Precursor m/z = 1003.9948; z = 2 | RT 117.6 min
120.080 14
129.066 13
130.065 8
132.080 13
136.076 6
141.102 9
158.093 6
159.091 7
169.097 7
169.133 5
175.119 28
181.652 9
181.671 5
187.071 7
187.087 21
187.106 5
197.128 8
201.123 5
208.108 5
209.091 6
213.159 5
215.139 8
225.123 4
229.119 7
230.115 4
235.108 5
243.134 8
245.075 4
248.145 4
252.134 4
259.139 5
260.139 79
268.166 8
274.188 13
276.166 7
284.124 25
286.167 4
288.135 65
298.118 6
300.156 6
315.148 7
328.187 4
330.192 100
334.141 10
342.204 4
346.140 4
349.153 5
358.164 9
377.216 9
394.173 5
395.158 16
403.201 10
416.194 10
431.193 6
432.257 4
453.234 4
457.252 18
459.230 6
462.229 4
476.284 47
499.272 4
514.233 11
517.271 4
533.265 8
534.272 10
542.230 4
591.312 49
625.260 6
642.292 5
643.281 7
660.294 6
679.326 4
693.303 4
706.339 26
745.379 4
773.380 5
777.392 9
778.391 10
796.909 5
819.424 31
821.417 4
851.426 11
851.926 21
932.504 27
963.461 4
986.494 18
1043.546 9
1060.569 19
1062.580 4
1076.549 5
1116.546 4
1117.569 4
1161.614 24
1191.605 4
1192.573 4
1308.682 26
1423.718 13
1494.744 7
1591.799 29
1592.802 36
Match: TWQPADFTQLLDDVTTR
Confidence: 99%
Modifications: none; Chemical formula: C89H135N23O30; Monoisotopic mass: 2005.9745 Da; Intensity explained: 57%; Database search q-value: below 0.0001; Protein: Conserved protein (Rv1637c, O06154); Position in protein: 212-228; Organism: Mycobacterium tuberculosis; Neutral mass: 2005.975 Da; Order not shown by the fragments: T1-W2
Fragment matches:
260.139 → a2
288.135 → b2
591.312 → y5
476.284 → y4
1592.802 → y14 isotope
819.424 → y7
1591.799 → y14
175.119 → y1
932.504 → y8
706.339 → y6
1308.682 → y11
284.124 → internal PAD
1161.614 → y10
851.926 → y15-17^2
1060.569 → y9
120.080 → Imm-F
1423.718 → y12
851.426 → y15-18^2
334.141 → internal ADF
416.194 → b3
377.216 → y3
1043.546 → y9-17
141.102 → internal PA-28
315.148 → internal WQ
187.071 → internal AD
1494.744 → y13
159.091 → Imm-W
169.097 → internal PA
229.119 → internal LD
276.166 → y2
158.093 → y1-17
431.193 → internal PADF
259.139 → y2-17
201.123 → internal VT
230.115 → internal TQ
342.204 → internal LLD

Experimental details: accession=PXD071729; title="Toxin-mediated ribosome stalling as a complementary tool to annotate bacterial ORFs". The sample comes from Mycobacterium tuberculosis H37Rv. The proteins were cleaved with trypsin. These spectra were measured on Orbitrap Eclipse.